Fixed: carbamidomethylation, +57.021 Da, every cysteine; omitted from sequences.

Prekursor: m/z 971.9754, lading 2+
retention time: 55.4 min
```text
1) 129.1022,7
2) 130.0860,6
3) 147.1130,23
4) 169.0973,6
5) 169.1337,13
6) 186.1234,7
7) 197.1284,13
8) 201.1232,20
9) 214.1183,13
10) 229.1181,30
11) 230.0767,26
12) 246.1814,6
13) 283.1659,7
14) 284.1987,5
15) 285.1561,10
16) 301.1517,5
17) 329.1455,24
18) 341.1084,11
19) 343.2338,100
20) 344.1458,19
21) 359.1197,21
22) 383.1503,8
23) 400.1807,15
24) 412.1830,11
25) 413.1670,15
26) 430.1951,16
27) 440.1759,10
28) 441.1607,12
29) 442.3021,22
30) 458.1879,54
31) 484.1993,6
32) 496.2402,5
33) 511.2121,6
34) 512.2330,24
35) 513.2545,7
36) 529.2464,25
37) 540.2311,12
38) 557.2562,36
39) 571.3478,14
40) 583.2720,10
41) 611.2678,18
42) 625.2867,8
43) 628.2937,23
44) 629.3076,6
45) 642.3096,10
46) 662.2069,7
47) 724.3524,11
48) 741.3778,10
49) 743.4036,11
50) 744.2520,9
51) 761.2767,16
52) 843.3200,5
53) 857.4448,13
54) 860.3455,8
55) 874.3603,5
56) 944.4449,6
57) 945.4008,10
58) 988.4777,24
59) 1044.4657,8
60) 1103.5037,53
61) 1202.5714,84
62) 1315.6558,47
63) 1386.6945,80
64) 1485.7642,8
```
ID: VEDNVAIVDMNGDEVPVK, probability 0.99
Mass error: +0.5 ppm; Explained intensity: 78%; Bond coverage: 13 of 17; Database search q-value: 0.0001
Fragment annotation: y1-H2O = 129.1022, y1-NH3 = 130.0860, y1 = 147.1130, internal VP-CO = 169.1337, internal NV-CO = 186.1234, internal VP = 197.1284, a2 = 201.1232, internal NV = 214.1183, b2 = 229.1181, internal DN = 230.0767, y2 = 246.1814, internal VAI = 284.1987, internal NVA = 285.1561, internal DNV = 329.1455, internal EDN-H2O = 341.1084, y3 = 343.2338, b3 = 344.1458, internal EDN = 359.1197, internal DNVA = 400.1807, a4 = 430.1951, b4-H2O = 440.1759, b4-NH3 = 441.1607, y4 = 442.3021, b4 = 458.1879, b5-NH3 = 540.2311, b5 = 557.2562, y5 = 571.3478, b6-NH3 = 611.2678, b6 = 628.2937, b7-NH3 = 724.3524, b7 = 741.3778, y9 = 988.4777, y10 = 1103.5037, y11 = 1202.5714, y12 = 1315.6558, y13 = 1386.6945, y14 = 1485.7642

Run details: Sample details: organism: Metallosphaera javensis; material: whole cells; treatment: none (host monoculture). Enzyme used for proteolysis: trypsin. Measured on Orbitrap Exploris 480 (HCD).